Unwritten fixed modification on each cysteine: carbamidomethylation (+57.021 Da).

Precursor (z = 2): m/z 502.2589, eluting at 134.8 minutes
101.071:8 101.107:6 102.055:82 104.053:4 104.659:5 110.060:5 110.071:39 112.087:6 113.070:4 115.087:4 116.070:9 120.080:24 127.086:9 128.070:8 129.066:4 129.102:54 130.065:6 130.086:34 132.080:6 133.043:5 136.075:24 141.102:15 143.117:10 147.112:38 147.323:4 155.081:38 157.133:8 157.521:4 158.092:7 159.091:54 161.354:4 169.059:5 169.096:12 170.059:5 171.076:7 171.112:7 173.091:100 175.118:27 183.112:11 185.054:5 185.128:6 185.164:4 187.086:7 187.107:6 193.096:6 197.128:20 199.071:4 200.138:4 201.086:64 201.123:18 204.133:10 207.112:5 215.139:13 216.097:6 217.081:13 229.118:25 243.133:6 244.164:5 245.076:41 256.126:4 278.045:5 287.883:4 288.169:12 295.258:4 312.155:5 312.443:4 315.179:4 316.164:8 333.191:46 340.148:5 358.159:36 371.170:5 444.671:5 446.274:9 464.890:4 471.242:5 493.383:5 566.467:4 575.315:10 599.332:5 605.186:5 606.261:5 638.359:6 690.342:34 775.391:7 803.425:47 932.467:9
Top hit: AEIDELWK (secure, 99%)
Modifications: none
Molecular formula: C46H70N10O15
Mass error: +1.0 ppm
Matched intensity: 51%
Bonds covered: 7 of 7
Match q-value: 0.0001
Peaks accounted for: 173.09 a(2), 102.06 imm(E), 201.09 b(2), 159.09 imm(W), 129.10 y(1)-H2O, 803.43 y(6), 333.19 y(2), 147.11 y(1), 358.16 int. EID, 130.09 y(1)-NH3, 690.34 y(5), 575.32 y(4), 932.47 y(7), 446.27 y(3), 316.16 y(2)-NH3, 101.11 imm(K), 340.15 int. EID-H2O, 471.24 int. IDEL, 315.18 y(2)-H2O

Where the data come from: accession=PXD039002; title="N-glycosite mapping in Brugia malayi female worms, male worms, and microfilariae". In terms of species, the sample is from Brugia malayi. Enzymatic digestion was performed using trypsin. Instrument: Q Exactive.